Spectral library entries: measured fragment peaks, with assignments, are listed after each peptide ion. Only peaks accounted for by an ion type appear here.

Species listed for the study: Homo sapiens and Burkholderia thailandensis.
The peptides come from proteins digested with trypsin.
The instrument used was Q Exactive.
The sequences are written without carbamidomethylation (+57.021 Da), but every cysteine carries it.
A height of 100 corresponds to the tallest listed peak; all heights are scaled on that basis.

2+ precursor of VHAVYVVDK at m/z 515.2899
110.07  48 <imm(H)> / 129.10  79 <y1-H2O> / 130.09  22 <y1-NH3> /
136.08  23 <imm(Y)> / 147.11  32 <y1> / 209.14  28 <a2> /
237.13  100 <b2> / 262.14  35 <y2> / 308.17  40 <b3> /
334.18  26 <internal AVY> / 361.21  21 <y3> / 433.24  25 <internal AVYV> /
465.76  90 <y8 2+> / 570.30  21 <b5> / 623.34  15 <y5> /
669.37  20 <b6> / 722.41  22 <y6> / 793.45  91 <y7>
Confidence in the match: 0.99

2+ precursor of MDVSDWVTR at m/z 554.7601
104.05  56 <imm(M)> / 159.09  7 <imm(W)> / 159.11  4 <internal VS-CO> /
169.10  4 <internal VS-H2O> / 173.13  12 <internal VT-CO> / 175.12  16 <y1> /
187.11  11 <internal VS> / 201.12  4 <internal VT> / 203.07  4 <internal SD> /
219.08  30 <a2> / 247.07  99 <b2> / 259.14  4 <y2-NH3> /
276.17  11 <y2> / 346.14  12 <b3> / 375.23  11 <y3> /
561.32  54 <y4> / 676.34  31 <y5> / 763.37  100 <y6> /
862.44  60 <y7> / 977.47  57 <y8>
Confidence in the match: 0.99

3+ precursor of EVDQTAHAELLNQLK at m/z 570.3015
101.07  15 <imm(Q)> / 102.06  17 <a1> / 110.07  29 <imm(H)> /
129.10  18 <y1-H2O> / 130.09  13 <y1-NH3> / 147.11  27 <y1> /
201.12  100 <a2> / 209.10  23 <internal AH> / 211.11  47 <b2-H2O> /
229.12  12 <b2> / 243.11  11 <internal NQ> / 244.09  31 <internal DQ> /
260.20  20 <y2> / 310.15  13 <internal TAH> / 326.14  24 <b3-H2O> /
343.16  15 <internal VDQ> / 502.30  38 <y4> / 533.31  54 <y9 2+> /
615.38  32 <y5> / 619.35  39 <y11 2+> / 674.37  13 <y12-H2O 2+> /
674.87  53 <y12-NH3 2+> / 683.38  11 <y12 2+> / 728.47  24 <y6> /
732.38  17 <y13-NH3 2+> / 740.89  65 <y13 2+> / 741.39  71 <y13 2+ isotope> /
857.51  24 <y7> / 928.55  39 <y8> / 963.42  11 <b9-H2O> /
1065.61  14 <y9>
Confidence in the match: 0.99

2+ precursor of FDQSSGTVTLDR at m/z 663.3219
101.07  52 <imm(Q)> / 120.08  87 <imm(F)> / 175.12  38 <y1> /
198.09  9 <internal QS-H2O> / 216.10  12 <internal QS> / 235.10  23 <a2> /
244.09  17 <internal DQ> / 263.10  34 <b2> / 290.15  12 <y2> /
391.16  23 <b3> / 403.23  15 <y3> / 460.18  6 <b4-H2O> /
478.19  8 <b4> / 504.28  54 <y4> / 523.27  37 <y10-H2O 2+> /
603.35  28 <y5> / 704.40  16 <y6> / 761.41  63 <y7> /
848.45  83 <y8> / 917.47  9 <y9-H2O> / 935.48  100 <y9> /
1046.51  16 <y10-NH3> / 1063.54  18 <y10> / 1178.56  12 <y11>
Confidence in the match: 0.99

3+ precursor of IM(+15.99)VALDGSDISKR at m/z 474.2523
143.12  50 <internal VA-CO> / 171.11  66 <internal VA> / 173.13  46 <internal IS-CO> /
175.12  72 <y1> / 197.13  28 <b2-CH4SO> / 201.12  32 <internal IS> /
219.12  41 <internal M(+15.99)V-CO> / 247.11  26 <internal M(+15.99)V> / 261.13  64 <b2> /
318.15  32 <internal M(+15.99)VA> / 360.19  21 <b3> / 381.71  32 <y7 2+> /
390.25  64 <y3> / 439.22  34 <y8 2+> / 495.76  48 <y9 2+> /
503.33  48 <y4> / 531.28  53 <y10 2+> / 580.82  39 <y11 2+> /
618.36  35 <y5> / 762.41  69 <y7> / 877.44  100 <y8> /
990.52  44 <y9> / 1061.56  31 <y10>
Confidence in the match: 0.99

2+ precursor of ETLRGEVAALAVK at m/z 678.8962
129.10  38 <y1-H2O> / 130.09  38 <y1-NH3> / 147.11  80 <y1> /
185.13  5 <internal AL> / 228.17  8 <y2-H2O> / 246.18  58 <y2> /
256.17  5 <internal AAL> / 317.22  33 <y3> / 419.72  4 <b8-H2O 2+> /
428.73  14 <b8 2+> / 430.30  11 <y4> / 455.24  6 <b9-H2O 2+> /
464.25  48 <b9 2+> / 500.28  7 <b4> / 501.35  4 <y5> /
511.79  4 <b10-H2O 2+> / 520.79  31 <b10 2+> / 556.31  13 <b11 2+> /
572.38  4 <y6> / 614.37  11 <y12 2+> / 669.89  22 <parent-H2O 2+> /
670.39  24 <parent-H2O 2+ isotope> / 686.35  8 <b6> / 785.42  8 <b7> /
856.45  19 <b8> / 899.49  7 <a9> / 927.49  100 <b9> /
1012.58  15 <a10> / 1040.57  42 <b10> / 1083.61  22 <a11> /
1111.61  92 <b11> / 1182.69  20 <a12> / 1210.68  40 <b12>
Confidence in the match: 0.99